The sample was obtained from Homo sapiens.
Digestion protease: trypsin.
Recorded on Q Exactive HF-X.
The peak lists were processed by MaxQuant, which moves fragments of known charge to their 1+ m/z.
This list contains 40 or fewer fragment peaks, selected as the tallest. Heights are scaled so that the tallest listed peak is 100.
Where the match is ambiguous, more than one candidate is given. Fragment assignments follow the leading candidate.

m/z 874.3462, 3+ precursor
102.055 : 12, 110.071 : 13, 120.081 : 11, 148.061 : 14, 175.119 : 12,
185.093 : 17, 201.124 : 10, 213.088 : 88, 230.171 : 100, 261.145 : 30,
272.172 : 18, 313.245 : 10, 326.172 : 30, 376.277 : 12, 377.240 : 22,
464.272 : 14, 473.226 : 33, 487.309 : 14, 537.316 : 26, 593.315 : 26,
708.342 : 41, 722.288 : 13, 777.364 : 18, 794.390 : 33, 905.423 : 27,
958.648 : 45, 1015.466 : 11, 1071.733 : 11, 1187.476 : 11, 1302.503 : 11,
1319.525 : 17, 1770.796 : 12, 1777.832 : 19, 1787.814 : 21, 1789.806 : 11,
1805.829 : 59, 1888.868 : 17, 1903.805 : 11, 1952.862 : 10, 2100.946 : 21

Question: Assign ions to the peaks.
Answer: 148.061 y1 +E, 261.145 y2 +L, 473.226 y4 +PD, 377.240 b1 +(+229.16)-F, 464.272 b2 +S, 593.315 b3 +E, 708.342 b4 +D, 777.364 b5-H3PO4, 905.423 b6-H3PO4, 1903.805 b12-H3PO4, 326.172 int(PDL), 102.055 immonium E, 120.081 immonium F, 230.171 tag ion

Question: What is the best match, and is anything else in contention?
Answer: (+229.16)-FSEDS(+79.97)QDS(+79.97)DDEK(+229.16)M(+15.99)PDLE - high

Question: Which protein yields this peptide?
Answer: Isoform 4 of Prostaglandin E synthase 3 (PTGES3, Q15185-4), residues 123 to 139.

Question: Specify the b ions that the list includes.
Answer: b1, b2, b3 and b4.

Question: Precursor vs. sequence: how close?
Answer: The computed m/z is 874.3479; the error is therefore -1.9 ppm.